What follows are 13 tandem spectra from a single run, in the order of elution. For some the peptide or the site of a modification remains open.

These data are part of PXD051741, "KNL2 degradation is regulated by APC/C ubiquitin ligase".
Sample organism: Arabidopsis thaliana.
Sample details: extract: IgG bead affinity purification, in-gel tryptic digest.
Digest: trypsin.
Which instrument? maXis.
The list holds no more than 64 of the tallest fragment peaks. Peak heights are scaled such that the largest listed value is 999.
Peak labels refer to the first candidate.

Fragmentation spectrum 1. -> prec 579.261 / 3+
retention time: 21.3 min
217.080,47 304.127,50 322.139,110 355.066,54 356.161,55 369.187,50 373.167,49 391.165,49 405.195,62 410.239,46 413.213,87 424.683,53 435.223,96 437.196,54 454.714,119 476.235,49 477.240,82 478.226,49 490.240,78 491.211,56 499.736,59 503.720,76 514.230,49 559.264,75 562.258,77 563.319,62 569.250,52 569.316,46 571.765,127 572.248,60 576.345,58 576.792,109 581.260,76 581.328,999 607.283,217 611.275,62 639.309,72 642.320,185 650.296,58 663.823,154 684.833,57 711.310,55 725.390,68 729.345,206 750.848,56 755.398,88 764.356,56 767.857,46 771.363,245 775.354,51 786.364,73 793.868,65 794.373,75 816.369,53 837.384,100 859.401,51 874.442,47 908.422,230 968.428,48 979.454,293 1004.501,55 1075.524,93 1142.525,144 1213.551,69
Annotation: y3 = 405.195, y4 = 476.235, b5 = 514.230, y5 = 639.309, y13^2+ = 775.354, y6 = 786.364
Top hit: GENNVHNNAFYAEEK
How sure: 80%

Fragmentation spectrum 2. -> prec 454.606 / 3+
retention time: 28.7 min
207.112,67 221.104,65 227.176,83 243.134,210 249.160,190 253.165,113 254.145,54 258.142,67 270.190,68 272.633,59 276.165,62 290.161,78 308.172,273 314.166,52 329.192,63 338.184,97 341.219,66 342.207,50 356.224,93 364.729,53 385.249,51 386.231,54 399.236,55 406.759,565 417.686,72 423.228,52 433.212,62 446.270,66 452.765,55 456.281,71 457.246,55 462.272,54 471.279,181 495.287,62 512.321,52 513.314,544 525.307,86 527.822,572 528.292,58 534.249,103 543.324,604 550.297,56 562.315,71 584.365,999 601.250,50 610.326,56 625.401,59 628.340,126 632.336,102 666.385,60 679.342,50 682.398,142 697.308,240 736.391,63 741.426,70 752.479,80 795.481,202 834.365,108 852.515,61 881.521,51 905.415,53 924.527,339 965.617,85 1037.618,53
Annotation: none
Top hit: no confident match

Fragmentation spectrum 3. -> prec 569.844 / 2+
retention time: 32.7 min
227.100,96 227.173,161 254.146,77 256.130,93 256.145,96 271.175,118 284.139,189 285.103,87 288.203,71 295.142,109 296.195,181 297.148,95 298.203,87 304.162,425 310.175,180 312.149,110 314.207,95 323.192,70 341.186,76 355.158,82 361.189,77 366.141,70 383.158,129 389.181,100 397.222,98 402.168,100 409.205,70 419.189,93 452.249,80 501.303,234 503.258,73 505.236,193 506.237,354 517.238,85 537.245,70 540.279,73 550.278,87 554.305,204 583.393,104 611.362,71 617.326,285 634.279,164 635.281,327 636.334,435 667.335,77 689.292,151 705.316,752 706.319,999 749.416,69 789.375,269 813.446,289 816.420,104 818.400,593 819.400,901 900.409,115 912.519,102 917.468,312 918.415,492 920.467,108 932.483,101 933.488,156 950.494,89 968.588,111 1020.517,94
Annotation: b2 = 227.173, y5 = 501.303, y8 = 813.446, y9 = 912.519
Top hit: IIVPTNPSAVK
How sure: 45%

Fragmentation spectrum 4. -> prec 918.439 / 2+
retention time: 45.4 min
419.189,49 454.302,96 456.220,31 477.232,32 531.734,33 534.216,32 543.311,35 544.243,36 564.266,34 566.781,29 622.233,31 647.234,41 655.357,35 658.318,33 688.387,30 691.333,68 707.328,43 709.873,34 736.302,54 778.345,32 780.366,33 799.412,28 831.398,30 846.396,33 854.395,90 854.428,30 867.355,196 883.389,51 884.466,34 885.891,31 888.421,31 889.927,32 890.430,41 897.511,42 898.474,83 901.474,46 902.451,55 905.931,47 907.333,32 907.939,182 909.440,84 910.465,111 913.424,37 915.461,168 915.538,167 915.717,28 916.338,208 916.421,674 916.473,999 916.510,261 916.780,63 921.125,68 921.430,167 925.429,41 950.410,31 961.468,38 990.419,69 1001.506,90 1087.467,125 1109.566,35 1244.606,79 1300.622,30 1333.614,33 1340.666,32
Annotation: y4 = 454.302, b4 = 477.232, b7 = 736.302, y15^2+ = 780.366, prec-18^2+ = 909.440, b9 = 950.410, y9 = 1001.506, y12 = 1244.606
Top hit: LYAEDGSVDFNGNPPLK
How sure: 60%

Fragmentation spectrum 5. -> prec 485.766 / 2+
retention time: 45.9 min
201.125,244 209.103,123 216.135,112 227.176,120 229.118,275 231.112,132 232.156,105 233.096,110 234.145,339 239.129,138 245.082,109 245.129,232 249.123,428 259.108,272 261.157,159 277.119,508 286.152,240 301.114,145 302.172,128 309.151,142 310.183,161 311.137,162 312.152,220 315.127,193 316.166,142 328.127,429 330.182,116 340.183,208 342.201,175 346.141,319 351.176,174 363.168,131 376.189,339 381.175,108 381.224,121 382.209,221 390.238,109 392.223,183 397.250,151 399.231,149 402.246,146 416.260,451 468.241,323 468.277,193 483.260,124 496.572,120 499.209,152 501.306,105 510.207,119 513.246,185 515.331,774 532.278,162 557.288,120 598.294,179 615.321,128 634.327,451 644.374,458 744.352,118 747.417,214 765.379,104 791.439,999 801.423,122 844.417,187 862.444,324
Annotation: y2-18 = 216.135, b2 = 227.176, y2 = 234.145, y4 = 468.241, y5-17 = 598.294, y5 = 615.321, y6 = 744.352
Top hit: LIEFSFSK
How sure: 65%

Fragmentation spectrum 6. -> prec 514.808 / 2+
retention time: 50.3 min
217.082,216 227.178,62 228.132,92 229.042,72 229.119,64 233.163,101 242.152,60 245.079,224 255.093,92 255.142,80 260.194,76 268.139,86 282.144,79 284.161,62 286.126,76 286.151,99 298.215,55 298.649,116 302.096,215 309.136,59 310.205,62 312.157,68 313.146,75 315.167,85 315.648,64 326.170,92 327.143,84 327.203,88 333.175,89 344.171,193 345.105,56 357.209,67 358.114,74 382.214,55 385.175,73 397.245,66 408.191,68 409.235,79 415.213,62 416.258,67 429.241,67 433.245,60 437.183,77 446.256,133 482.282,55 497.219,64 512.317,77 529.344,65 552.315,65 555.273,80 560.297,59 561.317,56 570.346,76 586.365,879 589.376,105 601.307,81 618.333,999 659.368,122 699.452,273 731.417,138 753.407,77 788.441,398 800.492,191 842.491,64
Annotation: b2 = 229.119, y2-17 = 286.151, b3-18 = 312.157, y3 = 416.258, y4-17 = 512.317, y4 = 529.344, y5 = 586.365, y6 = 699.452, y7 = 800.492
Top hit: DITIGLIQR
How sure: 90%
Calculated mass: 1027.6026 Da | Share of listed intensity explained: 23% | Bonds covered: 5 of 8 | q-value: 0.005

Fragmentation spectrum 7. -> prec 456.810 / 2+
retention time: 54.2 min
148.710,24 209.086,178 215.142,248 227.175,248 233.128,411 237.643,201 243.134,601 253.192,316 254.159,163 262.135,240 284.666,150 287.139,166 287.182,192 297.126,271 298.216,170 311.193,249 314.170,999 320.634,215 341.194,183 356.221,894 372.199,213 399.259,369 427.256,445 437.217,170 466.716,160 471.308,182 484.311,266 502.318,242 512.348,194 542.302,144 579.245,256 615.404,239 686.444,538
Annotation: none
Top hit: none found

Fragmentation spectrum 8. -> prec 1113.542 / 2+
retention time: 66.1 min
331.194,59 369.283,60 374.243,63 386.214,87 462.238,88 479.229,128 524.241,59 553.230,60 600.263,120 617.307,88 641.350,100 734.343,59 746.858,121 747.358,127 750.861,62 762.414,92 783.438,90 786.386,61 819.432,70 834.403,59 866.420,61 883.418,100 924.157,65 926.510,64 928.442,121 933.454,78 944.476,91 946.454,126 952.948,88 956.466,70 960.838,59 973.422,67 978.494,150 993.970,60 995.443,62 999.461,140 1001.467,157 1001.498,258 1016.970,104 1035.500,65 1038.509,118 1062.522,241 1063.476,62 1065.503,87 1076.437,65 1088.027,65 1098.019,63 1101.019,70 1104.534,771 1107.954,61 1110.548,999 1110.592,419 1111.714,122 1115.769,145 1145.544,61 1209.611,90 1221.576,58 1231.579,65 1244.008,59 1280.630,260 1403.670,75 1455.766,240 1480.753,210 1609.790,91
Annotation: y4 = 479.229, b5-17 = 600.263, b5 = 617.307, y7 = 762.414, y8 = 819.432, b8-18 = 928.442, b8 = 946.454, y10 = 1062.522, prec-18^2+ = 1104.534, y11 = 1209.611, y12 = 1280.630, y14 = 1480.753, y15 = 1609.790
Top hit: QM(ox)LDLESLAFDQGGLLM(ox)ANK
How sure: 90%
Calculated mass: 2225.0708 Da | Share of listed intensity explained: 30% | Bonds covered: 8 of 19 | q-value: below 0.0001

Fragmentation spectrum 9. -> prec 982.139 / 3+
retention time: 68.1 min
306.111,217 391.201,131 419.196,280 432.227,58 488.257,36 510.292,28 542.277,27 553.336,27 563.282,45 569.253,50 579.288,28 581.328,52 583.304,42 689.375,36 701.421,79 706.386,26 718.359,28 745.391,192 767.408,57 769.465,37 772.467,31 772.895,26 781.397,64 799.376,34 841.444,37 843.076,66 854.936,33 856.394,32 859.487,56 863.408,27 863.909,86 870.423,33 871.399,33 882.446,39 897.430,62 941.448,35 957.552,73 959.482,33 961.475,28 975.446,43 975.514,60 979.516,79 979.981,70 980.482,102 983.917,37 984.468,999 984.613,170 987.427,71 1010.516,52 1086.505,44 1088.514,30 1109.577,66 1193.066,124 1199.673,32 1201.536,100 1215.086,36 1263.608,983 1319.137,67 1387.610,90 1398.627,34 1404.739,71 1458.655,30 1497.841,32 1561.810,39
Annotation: b3 = 306.111, a4 = 391.201, b4 = 419.196, y6 = 718.359, y18-17^2+ = 941.448, y24^2+ = 1215.086, y25^2+ = 1263.608
Top hit: ASM(ox)IPGGSESIMYGTVMGSIGALHAFTSR
How sure: 60%

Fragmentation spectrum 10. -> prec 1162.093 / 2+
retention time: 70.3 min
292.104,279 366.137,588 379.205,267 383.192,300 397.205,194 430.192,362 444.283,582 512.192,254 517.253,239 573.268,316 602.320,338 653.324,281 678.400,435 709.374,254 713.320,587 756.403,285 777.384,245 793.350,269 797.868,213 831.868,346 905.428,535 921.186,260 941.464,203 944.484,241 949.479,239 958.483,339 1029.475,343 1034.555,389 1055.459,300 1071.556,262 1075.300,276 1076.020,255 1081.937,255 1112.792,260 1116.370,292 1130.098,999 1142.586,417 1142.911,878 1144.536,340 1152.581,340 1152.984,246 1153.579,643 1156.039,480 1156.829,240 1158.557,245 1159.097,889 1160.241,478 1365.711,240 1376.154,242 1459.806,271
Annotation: y4 = 444.283, b6 = 573.268, y6 = 678.400, b8-18 = 713.320, b11 = 958.483, y9 = 1034.555, b12 = 1071.556, prec-64^2+ = 1130.098, b13 = 1142.586, prec-17^2+ = 1153.579, y12 = 1365.711
Top hit: (ac)-AAAMVSSAGGLLAM(ox)LNEPHPSLK
How sure: 90%
Calculated mass: 2322.1712 Da | Share of listed intensity explained: 29% | Bonds covered: 7 of 22 | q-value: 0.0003

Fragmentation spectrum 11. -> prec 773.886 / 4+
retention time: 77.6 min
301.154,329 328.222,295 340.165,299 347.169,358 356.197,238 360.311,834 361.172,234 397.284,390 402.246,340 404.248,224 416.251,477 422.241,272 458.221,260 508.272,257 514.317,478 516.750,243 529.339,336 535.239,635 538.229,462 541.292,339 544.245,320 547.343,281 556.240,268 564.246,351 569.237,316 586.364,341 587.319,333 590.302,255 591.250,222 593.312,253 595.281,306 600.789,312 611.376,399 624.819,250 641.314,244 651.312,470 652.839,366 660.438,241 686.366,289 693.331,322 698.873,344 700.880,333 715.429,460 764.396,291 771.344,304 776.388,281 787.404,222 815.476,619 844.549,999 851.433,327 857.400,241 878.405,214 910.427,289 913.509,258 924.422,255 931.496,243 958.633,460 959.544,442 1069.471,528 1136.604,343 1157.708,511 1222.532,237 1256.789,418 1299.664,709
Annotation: b10-18^2+ = 535.239, y4 = 538.229, b10^2+ = 544.245, b11^2+ = 600.789, y5 = 651.312, y6 = 764.396, y7 = 851.433, b8 = 857.400, b10-18 = 1069.471
Top hit: SHGMAPLYETLIASSVLDLDQSLLESM(ox)R
How sure: 90%
Calculated mass: 3091.5206 Da | Share of listed intensity explained: 16% | Bonds covered: 7 of 27 | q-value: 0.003

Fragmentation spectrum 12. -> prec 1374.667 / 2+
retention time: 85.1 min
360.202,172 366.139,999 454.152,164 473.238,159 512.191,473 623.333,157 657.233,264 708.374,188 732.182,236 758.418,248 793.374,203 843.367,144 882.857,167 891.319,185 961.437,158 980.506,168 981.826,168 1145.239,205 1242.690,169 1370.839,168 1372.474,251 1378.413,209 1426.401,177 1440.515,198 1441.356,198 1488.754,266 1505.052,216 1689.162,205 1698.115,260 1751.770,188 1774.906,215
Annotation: none
Top hit: not identified

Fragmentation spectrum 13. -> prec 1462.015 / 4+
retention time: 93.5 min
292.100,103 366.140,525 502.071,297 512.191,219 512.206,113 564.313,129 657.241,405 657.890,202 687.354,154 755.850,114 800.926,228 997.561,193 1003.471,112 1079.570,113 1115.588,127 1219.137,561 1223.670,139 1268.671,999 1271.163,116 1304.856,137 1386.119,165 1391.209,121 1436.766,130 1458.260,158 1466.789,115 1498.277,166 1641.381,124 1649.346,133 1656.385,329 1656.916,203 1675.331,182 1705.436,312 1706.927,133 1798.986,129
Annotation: none
Top hit: none found